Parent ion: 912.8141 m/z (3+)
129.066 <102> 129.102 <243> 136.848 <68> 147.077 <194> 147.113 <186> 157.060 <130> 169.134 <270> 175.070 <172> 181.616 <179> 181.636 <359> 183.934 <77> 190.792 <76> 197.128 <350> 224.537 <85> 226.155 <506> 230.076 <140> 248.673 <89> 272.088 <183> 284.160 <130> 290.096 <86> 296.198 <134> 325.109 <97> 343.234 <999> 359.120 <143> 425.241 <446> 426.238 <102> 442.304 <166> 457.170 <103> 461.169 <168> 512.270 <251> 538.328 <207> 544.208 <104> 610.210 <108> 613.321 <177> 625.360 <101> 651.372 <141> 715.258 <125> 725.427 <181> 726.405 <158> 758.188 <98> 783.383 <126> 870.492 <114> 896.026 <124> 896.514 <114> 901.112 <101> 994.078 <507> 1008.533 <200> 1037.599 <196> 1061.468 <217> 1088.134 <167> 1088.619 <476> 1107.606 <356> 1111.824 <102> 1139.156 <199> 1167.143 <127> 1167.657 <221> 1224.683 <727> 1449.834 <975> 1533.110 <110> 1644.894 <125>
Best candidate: SSDNGTTSPVVEIPKPASVAVEEVPVK, secure
Elemental formula: C119H198N30O43
Theoretical neutral mass: 2735.4229 Da
Precursor mass error: -0.9 ppm
Cleavages seen: 14 of 26
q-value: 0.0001
Precursor neutral mass: 2735.420 Da
Peptide ends: one end was not made by the enzyme
Order not shown by the fragments: P9-V10, V11-I13, P14-K15, P16-V19, A20-E23, P25-V26
Fragment ions: y1 147.113, y3 343.234, y4 442.304, y8 870.492, y12 1224.683, y14 1449.834, y14^2 725.427, y17^2 896.026, y19^2 994.078, y20^2 1037.599, y21^2 1088.134, y23^2 1167.143, b2 175.070, b3 290.096, b5 461.169, y1-H2O 129.102, b2-H2O 157.060, b3-H2O 272.088, b6-H2O 544.208, a2 147.077, internal PV-CO 169.134, internal PV 197.128, internal PK 226.155, internal DN 230.076, internal SPV 284.160, internal PVV 296.198, internal PVVE 425.241, internal PASVA 426.238, internal PVVEI 538.328

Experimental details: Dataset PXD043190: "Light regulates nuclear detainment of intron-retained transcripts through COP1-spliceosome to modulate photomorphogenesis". Organism of origin: Arabidopsis thaliana. Protease: trypsin. The instrument in this experiment was Orbitrap Fusion; ions were fragmented by HCD.